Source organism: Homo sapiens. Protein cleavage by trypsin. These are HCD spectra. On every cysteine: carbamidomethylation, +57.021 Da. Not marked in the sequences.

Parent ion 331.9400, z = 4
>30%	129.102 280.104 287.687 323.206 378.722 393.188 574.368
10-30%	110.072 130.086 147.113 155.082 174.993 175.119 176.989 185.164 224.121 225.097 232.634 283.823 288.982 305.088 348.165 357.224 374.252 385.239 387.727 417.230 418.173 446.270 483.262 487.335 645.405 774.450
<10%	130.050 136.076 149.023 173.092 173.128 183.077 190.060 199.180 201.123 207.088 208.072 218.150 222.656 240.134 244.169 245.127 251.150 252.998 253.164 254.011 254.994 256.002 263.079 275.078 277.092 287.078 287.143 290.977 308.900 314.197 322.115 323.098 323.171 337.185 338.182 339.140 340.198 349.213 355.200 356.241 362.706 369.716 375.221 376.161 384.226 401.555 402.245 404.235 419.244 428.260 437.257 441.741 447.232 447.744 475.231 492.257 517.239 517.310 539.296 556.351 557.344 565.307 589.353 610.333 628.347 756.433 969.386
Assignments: 378.72 is y7-H2O++, 574.37 is y5+, 287.69 is y5++, 323.21 is y6++, 129.10 is y1-H2O+, 374.25 is y3+, 487.34 is y4+, 645.41 is y6+, 225.10 is int. SH, 147.11 is y1+, 110.07 is imm(H), 387.73 is y7++, 357.22 is y3-NH3+, 130.09 is y1-NH3+, 774.45 is y7+, 338.18 is int. SHI, 375.22 is y10+++, 756.43 is y7-H2O+, 404.24 is y11+++, 356.24 is y3-H2O+, 322.12 is b3-NH3+, 201.12 is y2-NH3+, 437.26 is y8++, 556.35 is y5-H2O+, 557.34 is y5-NH3+, 244.17 is y4++, 251.15 is int. HI, 207.09 is int. SH-H2O, 218.15 is y2+, 314.20 is y6-H2O++, 339.14 is b3+, 428.26 is y8-H2O++
Hits: {"NSHIVEASIRAK": 0.99}
Theoretical neutral mass: 1323.7259 Da; Precursor mass error: +3.8 ppm